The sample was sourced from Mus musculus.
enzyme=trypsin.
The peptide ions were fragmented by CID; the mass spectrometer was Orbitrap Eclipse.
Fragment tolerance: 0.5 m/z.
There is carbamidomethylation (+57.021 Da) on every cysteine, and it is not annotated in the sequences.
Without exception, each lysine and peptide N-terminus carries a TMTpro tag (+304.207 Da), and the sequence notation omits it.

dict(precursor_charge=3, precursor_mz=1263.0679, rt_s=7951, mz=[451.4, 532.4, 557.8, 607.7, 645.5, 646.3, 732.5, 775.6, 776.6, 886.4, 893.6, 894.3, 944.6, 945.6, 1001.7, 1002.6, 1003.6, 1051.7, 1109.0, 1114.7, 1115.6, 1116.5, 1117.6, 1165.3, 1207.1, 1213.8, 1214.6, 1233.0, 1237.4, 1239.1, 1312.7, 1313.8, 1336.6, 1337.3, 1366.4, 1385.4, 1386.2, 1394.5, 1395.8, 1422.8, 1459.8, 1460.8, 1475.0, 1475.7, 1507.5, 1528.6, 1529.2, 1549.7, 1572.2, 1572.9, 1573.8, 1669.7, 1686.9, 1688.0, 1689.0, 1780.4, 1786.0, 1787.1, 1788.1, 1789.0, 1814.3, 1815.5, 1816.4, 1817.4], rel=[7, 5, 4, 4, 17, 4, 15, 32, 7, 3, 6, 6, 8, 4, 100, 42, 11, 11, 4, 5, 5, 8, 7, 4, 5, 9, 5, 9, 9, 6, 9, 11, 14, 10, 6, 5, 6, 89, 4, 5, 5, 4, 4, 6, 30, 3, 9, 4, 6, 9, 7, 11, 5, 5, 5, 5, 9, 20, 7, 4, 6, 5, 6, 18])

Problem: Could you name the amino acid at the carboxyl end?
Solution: The residue is lysine (K).

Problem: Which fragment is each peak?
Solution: y1 at 451.4 | y4 at 775.6 | y6 at 1001.7 | y7 at 1116.5 | y18^2+ at 1337.3 | y22^2+ at 1528.6 | b2 at 532.4 | b3 at 645.5 | b4 at 732.5 | b6 at 944.6 | b8 at 1114.7 | b9 at 1213.8 | b10 at 1312.7 | b11 at 1459.8 | b12 at 1572.9 | b13 at 1686.9 | b14 at 1786.0 | b14^2+ at 893.6 | b19^2+ at 1336.6 | b3 13C at 646.3 | y4 13C at 776.6 | b6 13C at 945.6 | y6 13C at 1002.6 | y7 13C at 1117.6 | b9 13C at 1214.6 | b11 13C at 1460.8 | b12 13C at 1573.8 | b13 13C at 1688.0

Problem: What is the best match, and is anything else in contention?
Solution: NLISPDLGVVFLNVPENLKDPEPNIK
Reliability: firm, 99%

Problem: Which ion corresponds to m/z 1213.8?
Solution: That's b9 at m/z 1213.8, in other words the first 9 residues (NLISPDLGV), charge 1+.